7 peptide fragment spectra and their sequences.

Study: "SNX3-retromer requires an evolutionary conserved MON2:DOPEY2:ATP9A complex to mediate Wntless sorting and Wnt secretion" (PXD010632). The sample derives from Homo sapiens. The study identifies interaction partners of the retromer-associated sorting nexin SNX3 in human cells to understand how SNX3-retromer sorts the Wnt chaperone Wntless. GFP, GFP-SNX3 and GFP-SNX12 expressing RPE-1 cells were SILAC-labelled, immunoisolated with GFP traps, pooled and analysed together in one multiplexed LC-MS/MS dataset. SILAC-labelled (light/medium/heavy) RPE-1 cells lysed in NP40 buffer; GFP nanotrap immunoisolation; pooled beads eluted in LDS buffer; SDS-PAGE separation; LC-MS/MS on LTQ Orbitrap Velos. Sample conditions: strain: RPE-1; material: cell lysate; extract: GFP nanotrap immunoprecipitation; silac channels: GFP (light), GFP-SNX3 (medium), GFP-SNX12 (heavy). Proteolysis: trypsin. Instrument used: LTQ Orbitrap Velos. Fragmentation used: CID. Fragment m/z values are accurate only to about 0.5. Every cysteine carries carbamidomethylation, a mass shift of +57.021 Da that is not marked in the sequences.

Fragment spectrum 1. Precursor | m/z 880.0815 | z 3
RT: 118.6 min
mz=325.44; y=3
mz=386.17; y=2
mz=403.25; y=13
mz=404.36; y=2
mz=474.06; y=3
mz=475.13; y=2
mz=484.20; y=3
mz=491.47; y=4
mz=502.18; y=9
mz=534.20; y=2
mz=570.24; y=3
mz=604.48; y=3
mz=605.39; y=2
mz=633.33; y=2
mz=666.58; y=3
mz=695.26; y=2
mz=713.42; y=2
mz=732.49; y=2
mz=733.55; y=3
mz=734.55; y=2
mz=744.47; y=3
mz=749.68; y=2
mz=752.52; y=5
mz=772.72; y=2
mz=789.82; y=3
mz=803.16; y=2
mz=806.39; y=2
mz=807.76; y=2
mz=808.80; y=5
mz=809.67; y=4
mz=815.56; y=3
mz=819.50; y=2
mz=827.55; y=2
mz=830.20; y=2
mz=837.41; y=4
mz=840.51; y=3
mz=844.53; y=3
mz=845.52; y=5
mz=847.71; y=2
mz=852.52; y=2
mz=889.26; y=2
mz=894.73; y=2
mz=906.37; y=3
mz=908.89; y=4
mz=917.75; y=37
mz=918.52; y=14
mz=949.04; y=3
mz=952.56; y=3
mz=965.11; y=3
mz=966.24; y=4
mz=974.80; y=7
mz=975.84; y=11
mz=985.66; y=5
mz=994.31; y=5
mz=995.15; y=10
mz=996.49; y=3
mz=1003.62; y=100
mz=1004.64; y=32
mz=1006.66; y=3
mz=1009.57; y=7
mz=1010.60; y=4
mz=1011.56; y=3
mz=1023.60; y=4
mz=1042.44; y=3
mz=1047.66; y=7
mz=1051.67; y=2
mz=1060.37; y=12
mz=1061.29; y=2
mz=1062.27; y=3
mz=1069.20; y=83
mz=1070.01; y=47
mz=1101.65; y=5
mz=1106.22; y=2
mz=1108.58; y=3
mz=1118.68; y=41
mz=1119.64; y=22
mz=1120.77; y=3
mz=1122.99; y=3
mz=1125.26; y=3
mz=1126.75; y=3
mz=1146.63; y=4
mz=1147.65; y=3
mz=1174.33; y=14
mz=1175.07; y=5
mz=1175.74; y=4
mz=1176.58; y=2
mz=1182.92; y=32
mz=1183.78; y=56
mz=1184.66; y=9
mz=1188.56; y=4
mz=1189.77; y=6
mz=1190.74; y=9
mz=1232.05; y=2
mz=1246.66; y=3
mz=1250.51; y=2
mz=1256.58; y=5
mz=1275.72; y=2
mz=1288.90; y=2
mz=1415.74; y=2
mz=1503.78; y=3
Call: CIEVMGDGCLNNEHFEELGGILK[Label:2H(4)], confident
Assigned peaks: b3 at 403.25, b3 iso1 at 404.36, y5 at 491.47, b4 at 502.18, y6 at 604.48, b5 at 633.33, y7 at 733.55, y13++ at 752.52, y16++ at 917.75, y18++ at 1003.62, y9 at 1009.57, y9 iso1 at 1010.60, y19-H2O++ or y19-NH3++ at 1060.37, y19++ at 1069.20, y20++ at 1118.68, y10 at 1146.63, y10 iso1 at 1147.65, y21-H2O++ at 1174.33, y21++ at 1182.92, y11 at 1275.72, y13 at 1503.78

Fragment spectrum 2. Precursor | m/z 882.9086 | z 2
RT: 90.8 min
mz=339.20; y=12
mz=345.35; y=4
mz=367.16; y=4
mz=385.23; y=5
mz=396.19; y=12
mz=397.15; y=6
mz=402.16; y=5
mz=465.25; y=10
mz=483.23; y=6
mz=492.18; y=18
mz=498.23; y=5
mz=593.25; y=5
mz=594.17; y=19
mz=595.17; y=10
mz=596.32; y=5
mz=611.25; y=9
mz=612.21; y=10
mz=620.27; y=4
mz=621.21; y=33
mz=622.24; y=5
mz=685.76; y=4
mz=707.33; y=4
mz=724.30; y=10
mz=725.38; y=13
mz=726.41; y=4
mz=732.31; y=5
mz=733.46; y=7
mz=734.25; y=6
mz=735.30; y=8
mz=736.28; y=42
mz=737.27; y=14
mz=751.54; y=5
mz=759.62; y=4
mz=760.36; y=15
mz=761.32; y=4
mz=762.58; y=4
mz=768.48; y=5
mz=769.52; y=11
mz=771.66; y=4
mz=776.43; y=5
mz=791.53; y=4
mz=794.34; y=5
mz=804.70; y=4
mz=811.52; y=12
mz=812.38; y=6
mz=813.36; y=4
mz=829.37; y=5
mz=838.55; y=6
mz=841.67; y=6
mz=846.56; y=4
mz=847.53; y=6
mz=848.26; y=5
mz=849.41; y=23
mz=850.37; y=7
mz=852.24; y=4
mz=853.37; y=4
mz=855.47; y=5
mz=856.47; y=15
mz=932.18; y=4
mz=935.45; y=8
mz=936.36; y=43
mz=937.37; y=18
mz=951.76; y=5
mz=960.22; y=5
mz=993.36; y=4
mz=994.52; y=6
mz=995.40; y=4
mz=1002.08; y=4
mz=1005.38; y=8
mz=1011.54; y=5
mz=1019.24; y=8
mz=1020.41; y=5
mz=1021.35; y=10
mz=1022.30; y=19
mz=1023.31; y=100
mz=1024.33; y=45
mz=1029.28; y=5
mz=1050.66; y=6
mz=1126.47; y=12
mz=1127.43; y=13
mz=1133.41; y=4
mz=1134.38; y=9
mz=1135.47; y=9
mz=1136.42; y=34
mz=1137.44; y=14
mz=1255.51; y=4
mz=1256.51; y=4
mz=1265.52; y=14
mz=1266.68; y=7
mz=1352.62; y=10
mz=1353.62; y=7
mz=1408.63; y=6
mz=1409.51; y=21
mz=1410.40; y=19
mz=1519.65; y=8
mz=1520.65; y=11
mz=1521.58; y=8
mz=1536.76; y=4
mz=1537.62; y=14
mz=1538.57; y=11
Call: QVQGSEISSIDEFCR[Label:13C(6)15N(4)], confident
Assigned peaks: b3-NH3 at 339.20, a4 at 385.23, b4-NH3 at 396.19, b5-NH3 at 483.23, y3 at 492.18, b6-H2O at 611.25, b6-NH3 at 612.21, y4 at 621.21, y4 iso1 at 622.24, b7-H2O at 724.30, b7-NH3 at 725.38, b7-NH3 iso1 at 726.41, y5 at 736.28, y5 iso1 at 737.27, y13-H2O++ at 760.36, y13++ at 769.52, b8 at 829.37, y6 at 849.41, y6 iso1 at 850.37, y7 at 936.36, y7 iso1 at 937.37, y8-H2O at 1005.38, b10-H2O at 1011.54, y8 at 1023.31, y8 iso1 at 1024.33, b11-H2O at 1126.47, b11-NH3 at 1127.43, y9 at 1136.42, y9 iso1 at 1137.44, b12-H2O at 1255.51, b12-NH3 at 1256.51, y10 at 1265.52, y10 iso1 at 1266.68, y11 at 1352.62, y11 iso1 at 1353.62, y12 at 1409.51, y12 iso1 at 1410.40, y13-H2O at 1519.65, y13-NH3 at 1520.65, y13-NH3 iso1 at 1521.58, y13 at 1537.62, y13 iso1 at 1538.57

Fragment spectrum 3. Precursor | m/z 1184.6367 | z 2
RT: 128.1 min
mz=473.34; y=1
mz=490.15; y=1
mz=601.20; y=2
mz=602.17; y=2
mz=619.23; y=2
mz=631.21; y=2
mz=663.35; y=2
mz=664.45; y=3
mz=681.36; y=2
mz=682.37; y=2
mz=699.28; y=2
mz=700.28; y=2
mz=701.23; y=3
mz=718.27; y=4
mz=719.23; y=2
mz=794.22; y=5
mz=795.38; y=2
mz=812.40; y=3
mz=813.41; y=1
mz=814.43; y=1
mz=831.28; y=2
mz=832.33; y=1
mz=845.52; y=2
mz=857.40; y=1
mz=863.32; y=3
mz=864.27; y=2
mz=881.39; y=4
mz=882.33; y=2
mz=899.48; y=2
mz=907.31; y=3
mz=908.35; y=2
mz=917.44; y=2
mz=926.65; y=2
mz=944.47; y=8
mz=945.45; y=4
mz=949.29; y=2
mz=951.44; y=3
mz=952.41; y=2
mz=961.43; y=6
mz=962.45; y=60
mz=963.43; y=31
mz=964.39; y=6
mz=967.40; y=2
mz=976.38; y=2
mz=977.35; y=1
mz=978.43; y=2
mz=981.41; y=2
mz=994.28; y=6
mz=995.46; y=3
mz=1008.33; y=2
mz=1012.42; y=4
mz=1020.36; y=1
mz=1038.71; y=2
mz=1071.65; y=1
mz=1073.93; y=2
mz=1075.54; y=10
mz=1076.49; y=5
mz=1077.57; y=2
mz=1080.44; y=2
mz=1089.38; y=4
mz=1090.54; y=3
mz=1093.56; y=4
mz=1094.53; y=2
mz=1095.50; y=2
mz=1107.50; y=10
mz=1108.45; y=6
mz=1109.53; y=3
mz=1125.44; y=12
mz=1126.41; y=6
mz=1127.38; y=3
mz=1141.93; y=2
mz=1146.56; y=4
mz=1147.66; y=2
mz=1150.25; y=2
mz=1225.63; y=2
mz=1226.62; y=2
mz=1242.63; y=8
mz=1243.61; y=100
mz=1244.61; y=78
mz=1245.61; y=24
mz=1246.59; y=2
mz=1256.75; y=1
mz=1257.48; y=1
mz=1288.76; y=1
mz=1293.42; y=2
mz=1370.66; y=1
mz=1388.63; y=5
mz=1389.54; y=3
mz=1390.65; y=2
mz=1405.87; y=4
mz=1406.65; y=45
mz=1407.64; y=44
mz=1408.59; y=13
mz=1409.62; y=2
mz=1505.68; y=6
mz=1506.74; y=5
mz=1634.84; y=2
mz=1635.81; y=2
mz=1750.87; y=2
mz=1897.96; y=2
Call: LLSSAFDEVYPALPSDVQTAIK[Label:2H(4)], confident
Assigned peaks: b6-H2O at 601.20, b6 at 619.23, y6 at 663.35, b8 at 863.32, y9 at 962.45, y9 iso1 at 963.43, y10 at 1075.54, y10 iso1 at 1076.49, b10-H2O at 1107.50, b10 at 1125.44, b10 iso1 at 1126.41, y11 at 1146.56, y11 iso1 at 1147.66, y12 at 1243.61, y12 iso1 at 1244.61, y13 at 1406.65, y13 iso1 at 1407.64, y14 at 1505.68, y14 iso1 at 1506.74

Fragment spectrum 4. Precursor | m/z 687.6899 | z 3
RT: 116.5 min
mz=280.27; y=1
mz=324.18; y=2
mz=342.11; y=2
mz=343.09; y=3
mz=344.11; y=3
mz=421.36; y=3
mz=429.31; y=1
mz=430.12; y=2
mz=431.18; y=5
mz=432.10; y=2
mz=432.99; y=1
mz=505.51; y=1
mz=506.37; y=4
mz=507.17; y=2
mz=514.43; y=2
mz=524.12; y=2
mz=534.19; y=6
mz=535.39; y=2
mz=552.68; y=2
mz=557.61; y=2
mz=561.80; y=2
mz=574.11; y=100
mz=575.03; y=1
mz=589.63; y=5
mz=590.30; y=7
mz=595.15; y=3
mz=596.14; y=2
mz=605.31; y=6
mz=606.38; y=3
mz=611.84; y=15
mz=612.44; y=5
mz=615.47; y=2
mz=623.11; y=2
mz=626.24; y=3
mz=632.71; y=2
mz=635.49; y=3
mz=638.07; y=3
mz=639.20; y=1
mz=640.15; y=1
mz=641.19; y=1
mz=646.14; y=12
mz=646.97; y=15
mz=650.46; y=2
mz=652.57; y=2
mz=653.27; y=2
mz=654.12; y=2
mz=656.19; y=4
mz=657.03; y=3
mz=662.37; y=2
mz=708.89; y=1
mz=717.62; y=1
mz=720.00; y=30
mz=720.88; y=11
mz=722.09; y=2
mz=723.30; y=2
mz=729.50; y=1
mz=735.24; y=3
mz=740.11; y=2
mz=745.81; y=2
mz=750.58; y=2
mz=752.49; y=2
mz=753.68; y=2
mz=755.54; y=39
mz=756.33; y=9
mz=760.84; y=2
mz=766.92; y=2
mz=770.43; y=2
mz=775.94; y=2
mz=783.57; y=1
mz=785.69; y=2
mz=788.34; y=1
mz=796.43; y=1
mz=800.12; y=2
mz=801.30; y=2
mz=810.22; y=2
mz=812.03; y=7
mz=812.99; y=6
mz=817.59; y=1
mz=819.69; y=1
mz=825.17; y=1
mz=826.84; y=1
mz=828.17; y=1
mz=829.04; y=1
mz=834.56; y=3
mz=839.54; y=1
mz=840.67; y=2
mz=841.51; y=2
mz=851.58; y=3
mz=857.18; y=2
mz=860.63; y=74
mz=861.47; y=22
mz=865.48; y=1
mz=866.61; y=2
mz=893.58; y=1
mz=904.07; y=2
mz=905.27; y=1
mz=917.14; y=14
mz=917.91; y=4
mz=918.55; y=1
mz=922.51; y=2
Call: EVLPLAFLGM[Oxidation]HEIADEEK[Label:2H(4)], confident
Assigned peaks: b3 at 342.11, y15+++ at 574.11, y5 at 595.15, y16+++ at 611.84, y11++ at 646.14, y12++ at 720.00, b7-H2O at 752.49, y13++ at 755.54, b7 at 770.43, y14++ at 812.03, y15++ at 860.63, y16++ at 917.14

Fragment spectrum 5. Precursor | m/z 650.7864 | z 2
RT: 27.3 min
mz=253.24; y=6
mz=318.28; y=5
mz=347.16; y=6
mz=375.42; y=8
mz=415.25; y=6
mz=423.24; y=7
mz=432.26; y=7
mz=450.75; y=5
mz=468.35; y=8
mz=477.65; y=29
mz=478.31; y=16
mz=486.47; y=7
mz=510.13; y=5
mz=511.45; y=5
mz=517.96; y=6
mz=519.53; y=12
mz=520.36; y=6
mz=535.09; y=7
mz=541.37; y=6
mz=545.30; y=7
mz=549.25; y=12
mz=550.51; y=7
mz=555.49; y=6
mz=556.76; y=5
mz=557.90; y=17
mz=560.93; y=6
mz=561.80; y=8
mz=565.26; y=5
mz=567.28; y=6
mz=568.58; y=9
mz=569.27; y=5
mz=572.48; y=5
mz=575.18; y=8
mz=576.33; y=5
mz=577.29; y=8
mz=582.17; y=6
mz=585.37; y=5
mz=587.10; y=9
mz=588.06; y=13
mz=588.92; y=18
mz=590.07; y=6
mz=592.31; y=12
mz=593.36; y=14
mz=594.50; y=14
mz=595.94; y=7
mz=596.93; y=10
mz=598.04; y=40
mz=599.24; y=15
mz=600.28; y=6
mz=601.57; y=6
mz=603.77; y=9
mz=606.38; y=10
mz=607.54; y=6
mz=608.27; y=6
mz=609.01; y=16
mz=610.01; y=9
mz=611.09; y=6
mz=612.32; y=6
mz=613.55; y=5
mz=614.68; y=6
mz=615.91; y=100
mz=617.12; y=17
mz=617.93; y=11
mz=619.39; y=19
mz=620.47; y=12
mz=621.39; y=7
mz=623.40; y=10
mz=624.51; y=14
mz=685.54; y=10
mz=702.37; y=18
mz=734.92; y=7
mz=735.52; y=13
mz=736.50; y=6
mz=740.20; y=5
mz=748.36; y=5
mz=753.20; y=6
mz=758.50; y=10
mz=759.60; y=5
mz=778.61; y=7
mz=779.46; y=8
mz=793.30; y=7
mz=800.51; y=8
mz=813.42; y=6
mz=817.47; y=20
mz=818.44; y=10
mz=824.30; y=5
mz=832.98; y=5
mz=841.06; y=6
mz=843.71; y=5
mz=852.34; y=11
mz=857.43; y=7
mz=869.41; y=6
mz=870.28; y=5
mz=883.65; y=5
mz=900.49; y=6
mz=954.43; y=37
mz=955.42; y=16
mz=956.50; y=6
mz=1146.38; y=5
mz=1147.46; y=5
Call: WCHDNGVNYK[Label:13C(6)15N(2)], confident
Assigned peaks: y2 at 318.28, b2 at 347.16, y3-NH3 at 415.25, y3 at 432.26, y8++ at 477.65, y9++ at 557.90, b4 at 599.24, b4 iso1 at 600.28, y6 at 702.37, b6-NH3 at 753.20, y7 at 817.47, y7 iso1 at 818.44, b7-NH3 at 852.34, b7 at 869.41, y8 at 954.43, y8 iso1 at 955.42, b9 at 1146.38

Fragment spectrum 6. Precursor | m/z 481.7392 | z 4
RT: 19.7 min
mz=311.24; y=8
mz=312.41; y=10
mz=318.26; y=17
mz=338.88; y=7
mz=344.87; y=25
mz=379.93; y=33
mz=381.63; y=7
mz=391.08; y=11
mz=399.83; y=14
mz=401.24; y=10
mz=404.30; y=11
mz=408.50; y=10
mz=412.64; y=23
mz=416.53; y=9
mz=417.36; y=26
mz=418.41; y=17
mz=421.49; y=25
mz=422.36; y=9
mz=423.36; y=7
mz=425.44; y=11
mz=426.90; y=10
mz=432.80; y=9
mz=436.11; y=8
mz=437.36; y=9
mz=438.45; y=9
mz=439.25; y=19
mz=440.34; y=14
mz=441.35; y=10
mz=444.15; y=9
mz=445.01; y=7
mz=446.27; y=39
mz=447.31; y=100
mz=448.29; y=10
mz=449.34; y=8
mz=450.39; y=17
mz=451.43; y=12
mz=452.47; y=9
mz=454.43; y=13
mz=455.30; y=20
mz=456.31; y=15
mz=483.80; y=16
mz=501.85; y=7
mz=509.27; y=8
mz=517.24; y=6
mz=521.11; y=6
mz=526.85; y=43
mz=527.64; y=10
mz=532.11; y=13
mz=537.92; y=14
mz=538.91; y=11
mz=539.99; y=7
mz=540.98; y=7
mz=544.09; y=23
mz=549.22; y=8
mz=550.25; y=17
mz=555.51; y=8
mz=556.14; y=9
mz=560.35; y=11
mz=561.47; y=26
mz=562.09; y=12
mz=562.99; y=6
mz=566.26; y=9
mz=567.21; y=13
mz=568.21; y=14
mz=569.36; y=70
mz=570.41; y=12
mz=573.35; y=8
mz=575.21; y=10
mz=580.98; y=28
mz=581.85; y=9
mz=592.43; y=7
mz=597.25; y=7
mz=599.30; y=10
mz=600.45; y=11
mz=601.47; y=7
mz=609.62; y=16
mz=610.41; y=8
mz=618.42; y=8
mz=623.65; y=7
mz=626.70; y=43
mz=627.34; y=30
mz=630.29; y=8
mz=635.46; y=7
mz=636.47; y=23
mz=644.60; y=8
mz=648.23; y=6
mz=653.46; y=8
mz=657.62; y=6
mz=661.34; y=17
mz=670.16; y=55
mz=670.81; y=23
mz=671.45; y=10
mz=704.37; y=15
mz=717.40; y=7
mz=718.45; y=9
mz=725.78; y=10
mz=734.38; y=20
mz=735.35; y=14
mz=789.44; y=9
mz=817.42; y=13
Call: QLSQQSDGDR[Label:13C(6)]DLQEHR[Label:13C(6)], confident
Assigned peaks: b3-H2O at 311.24, y2 at 318.26, y9+++ at 379.93, y3 at 447.31, y3 iso1 at 448.29, b10++ at 561.47, y9++ at 569.36, y4 at 575.21, y10++ at 626.70, y11++ at 670.16, y12++ at 734.38

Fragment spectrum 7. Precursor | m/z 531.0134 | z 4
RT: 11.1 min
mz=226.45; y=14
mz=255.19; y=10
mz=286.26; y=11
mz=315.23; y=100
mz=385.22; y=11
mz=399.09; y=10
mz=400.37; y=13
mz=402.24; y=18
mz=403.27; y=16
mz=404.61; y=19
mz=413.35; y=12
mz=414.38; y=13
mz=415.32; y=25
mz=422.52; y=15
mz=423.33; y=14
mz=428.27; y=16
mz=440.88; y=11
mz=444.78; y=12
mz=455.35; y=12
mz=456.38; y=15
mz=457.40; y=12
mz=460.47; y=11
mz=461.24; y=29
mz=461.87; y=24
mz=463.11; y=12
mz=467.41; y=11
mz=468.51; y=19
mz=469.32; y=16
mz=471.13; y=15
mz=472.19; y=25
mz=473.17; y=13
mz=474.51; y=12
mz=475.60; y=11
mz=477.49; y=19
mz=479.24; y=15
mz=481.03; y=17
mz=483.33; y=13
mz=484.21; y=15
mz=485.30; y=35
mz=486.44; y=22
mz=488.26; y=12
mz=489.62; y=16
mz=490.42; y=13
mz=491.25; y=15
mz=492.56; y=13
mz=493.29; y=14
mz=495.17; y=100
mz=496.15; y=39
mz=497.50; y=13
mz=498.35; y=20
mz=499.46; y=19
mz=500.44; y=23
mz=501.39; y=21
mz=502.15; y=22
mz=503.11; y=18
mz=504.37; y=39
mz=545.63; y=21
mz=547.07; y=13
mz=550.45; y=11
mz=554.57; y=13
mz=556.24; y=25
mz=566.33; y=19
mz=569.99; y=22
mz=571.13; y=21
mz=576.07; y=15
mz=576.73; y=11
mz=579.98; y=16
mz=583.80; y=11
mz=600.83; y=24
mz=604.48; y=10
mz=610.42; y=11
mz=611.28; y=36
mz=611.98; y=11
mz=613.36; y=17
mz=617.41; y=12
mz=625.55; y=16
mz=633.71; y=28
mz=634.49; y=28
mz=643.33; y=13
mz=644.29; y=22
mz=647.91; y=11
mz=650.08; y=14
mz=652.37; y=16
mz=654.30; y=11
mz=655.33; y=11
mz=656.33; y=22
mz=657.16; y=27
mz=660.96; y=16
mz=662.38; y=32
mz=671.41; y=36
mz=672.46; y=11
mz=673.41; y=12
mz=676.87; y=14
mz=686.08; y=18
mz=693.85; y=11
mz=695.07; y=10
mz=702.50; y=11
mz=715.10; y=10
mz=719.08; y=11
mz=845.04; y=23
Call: K[Label:13C(6)15N(2)]K[Label:13C(6)15N(2)]CPSTHSEELHDCIQK[Label:13C(6)15N(2)], confident
Assigned peaks: b8+++ at 315.23, y4 at 556.24, b10++ at 600.83, b5 at 617.41, y16+++ at 662.38, y5 at 671.41, y5 iso1 at 672.46, y11++ at 702.50, y14++ at 845.04